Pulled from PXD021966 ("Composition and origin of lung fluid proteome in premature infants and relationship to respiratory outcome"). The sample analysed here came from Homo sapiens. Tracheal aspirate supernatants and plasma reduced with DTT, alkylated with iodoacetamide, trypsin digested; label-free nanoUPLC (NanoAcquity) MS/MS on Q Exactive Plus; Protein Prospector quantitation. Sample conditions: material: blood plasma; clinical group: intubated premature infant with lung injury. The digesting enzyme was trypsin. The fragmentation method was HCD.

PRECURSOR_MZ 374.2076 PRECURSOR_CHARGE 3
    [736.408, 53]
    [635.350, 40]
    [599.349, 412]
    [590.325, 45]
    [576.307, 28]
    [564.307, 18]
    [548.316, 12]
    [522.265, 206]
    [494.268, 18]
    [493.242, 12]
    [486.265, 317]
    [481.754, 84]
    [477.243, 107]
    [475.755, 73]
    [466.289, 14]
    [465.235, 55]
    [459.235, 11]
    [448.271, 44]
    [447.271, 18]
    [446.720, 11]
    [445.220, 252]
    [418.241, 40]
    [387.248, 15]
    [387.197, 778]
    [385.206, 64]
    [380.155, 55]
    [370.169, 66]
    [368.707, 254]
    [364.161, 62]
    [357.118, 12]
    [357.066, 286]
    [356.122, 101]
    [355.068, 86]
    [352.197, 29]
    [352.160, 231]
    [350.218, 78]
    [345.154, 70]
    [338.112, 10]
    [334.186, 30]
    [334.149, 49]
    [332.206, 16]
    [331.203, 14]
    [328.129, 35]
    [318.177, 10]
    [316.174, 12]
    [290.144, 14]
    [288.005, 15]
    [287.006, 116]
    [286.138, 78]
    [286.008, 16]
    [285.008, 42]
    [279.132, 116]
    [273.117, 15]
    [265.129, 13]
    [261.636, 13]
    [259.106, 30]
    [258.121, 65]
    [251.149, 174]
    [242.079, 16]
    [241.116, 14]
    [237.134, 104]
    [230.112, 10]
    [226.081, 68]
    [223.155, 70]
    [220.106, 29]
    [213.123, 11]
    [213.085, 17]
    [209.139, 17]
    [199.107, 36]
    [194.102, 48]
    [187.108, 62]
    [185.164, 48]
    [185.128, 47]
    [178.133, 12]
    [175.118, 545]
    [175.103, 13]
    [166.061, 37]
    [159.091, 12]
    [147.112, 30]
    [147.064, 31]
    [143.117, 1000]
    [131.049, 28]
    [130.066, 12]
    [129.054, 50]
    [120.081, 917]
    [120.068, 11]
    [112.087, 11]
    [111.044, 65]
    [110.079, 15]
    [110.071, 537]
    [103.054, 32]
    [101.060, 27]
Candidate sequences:
* (cam)-IDVHLVPDR, probability 85%
Modified residues: carbamidomethylation on the N-terminus | Formula: C49H81N15O15 | Precursor error: -2.4 ppm | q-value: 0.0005 | Protein match: Complement factor H (CFH, P08603) | Protein positions: 574-582 | Precursor neutral mass: 1119.601 Da
Matched peaks:
y1: 175.118
y2: 290.144
y3: 387.197
y3++: 194.102
y4: 486.265
y5: 599.349
y6: 736.408
y6++: 368.707
y7++: 418.241
y8++: 475.755
b2: 286.138
b3: 385.206
b4: 522.265
b4++: 261.636
b5: 635.350
b5++: 318.177
y2-NH3: 273.117
y3-NH3: 370.169
a1: 143.117
a4: 494.268
VH-CO internal: 209.139
PD internal: 213.085
HL-CO internal: 223.155
VH internal: 237.134
HL internal: 251.149
VHL internal: 350.218
DVH internal: 352.160
HLVP internal: 447.271
immonium H: 110.071
immonium R-NH3: 112.087